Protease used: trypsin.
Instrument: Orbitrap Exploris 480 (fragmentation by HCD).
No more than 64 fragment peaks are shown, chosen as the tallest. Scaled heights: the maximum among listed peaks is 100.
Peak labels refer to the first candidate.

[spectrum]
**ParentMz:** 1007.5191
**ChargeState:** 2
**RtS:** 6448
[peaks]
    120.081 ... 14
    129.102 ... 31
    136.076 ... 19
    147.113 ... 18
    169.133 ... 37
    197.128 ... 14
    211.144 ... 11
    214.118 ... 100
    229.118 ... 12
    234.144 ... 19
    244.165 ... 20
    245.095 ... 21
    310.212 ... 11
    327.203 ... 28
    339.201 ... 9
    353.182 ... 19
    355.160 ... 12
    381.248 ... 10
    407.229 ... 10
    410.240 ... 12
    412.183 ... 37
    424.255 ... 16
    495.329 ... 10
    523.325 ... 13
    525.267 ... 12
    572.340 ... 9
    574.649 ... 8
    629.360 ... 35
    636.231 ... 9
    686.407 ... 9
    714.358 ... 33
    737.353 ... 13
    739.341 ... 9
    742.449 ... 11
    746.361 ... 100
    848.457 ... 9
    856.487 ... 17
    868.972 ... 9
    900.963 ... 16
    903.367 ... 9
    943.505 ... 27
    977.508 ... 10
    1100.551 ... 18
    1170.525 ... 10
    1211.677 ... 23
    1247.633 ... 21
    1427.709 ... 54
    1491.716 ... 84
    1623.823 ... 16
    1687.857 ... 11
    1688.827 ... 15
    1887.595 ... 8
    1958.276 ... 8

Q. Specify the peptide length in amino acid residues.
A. Its length is 18 residues.

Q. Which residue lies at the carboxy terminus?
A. Lysine [K].

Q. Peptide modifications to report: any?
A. Yes, specifically oxidation on M7.

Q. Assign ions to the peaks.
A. 746.361 (y13^2), 214.118 (b2), 1491.716 (y13), 1427.709 (y13-CH4SO), 169.133 (internal PV-CO), 629.360 (y6), 714.358 (y13-CH4SO^2), 129.102 (y1-H2O), 327.203 (b3), 245.095 (internal PM[+15.9949]), 1247.633 (y11), 234.144 (y2), 1100.551 (y10), 147.113 (y1), 856.487 (y8), 424.255 (b4), 900.963 (y16^2), 120.081 (imm. F), 197.128 (internal PV), 523.325 (b5), 737.353 (y13-H2O^2), 310.212 (internal LPV), 742.449 (y7), 211.144 (internal LP), 495.329 (a5), 407.229 (b4-NH3), 572.340 (y5), 339.201 (internal PQL), 636.231 (internal PM[+15.9949]FED)

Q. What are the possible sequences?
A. VNLPVPM[+15.9949]FEDNLGPQLSK (secure)